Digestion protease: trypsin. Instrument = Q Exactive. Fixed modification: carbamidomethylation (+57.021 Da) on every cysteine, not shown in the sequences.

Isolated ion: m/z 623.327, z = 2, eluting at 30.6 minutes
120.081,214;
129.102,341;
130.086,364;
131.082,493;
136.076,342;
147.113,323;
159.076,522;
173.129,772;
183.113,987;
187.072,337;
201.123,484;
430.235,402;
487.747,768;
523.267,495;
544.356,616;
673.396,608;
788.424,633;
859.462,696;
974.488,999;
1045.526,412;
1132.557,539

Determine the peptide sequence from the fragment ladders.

Taking the precursor at m/z 623.327 with its charge of 2+, we get a neutral mass of 1244.639 Da.

y ions in order from the C-terminus, measured from water plus a proton (19.018):
y1 147.113: +128.095 = K
y? 544.356: +397.243 = an unresolved gap
y? 673.396: +129.040 = E
y? 788.424: +115.028 = D
y? 859.462: +71.038 = A
y? 974.488: +115.026 = possibly D
y? 1045.526: +71.038 = A
y? 1132.557: +87.031 = S
What remains between the final y ion and the whole peptide (MH+)? 113.09 = L/I

So far the sequence reads LSA{115.026}ADE{397.243}K, with masses in place of the unread parts. L = Leu or Ile.

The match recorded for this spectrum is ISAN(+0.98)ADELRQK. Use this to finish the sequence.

N(+0.98) weighs 115.027, for the gap of 115.026.
LRQ weighs 397.244, for the gap of 397.243.
Total: 1244.636 Da calculated, 1244.639 Da from the precursor.

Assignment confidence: almost certain
Explained peaks: 129.102 -> y1-H2O, 130.086 -> y1-NH3, 131.082 -> internal-SA-CO, 147.113 -> y1, 159.076 -> internal-SA, 173.129 -> a2, 183.113 -> b2-H2O, 187.072 -> internal-AN(+0.98), 201.123 -> b2, 430.235 -> y7++, 487.747 -> y8++, 523.267 -> y9++, 544.356 -> y4, 673.396 -> y5, 788.424 -> y6, 859.462 -> y7, 974.488 -> y8, 1045.526 -> y9, 1132.557 -> y10